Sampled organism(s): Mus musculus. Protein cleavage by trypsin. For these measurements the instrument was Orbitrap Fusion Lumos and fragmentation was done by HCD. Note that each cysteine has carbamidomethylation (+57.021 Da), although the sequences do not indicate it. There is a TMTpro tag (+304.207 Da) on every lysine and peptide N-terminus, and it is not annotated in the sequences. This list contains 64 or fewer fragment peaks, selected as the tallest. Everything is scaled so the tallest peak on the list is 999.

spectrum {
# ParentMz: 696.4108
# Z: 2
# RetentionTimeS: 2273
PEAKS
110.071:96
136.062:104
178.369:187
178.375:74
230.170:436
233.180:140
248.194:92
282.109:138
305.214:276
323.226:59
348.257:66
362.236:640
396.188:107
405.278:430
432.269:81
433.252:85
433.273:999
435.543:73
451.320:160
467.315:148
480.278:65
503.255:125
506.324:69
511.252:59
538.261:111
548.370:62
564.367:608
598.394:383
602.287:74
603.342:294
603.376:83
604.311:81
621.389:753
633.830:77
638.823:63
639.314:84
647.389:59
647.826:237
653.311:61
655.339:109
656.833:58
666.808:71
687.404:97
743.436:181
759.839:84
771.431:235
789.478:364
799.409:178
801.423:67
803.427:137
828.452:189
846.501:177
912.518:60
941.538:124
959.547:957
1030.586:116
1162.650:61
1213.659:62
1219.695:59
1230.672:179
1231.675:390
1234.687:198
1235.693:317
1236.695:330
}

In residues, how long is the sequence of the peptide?
Number of residues: 9.

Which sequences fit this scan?
GAP(ox)GPAGP(ox)K
Estimated confidence: 0.90

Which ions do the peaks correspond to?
[(305.214, "whole tag"), (362.236, "b1"), (396.188, "int(P(ox)GPAG)"), (405.278, "a2"), (433.273, "b2"), (451.320, "y1"), (480.278, "y7²⁺"), (564.367, "y2"), (603.342, "b4"), (603.376, "y3-H2O"), (621.389, "y3"), (687.404, "precursor-H2O²⁺"), (743.436, "a6"), (771.431, "b6"), (789.478, "y5"), (828.452, "b7"), (846.501, "y6"), (959.547, "y7"), (1030.586, "y8")]

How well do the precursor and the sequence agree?
Expected m/z 696.4106; deviation +0.3 ppm.

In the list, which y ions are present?
y1, y2, y3, y5, y6, y7 and y8.

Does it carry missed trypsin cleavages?
No.

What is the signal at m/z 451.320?
m/z 451.320: y1, the last residue (K), charge 1+.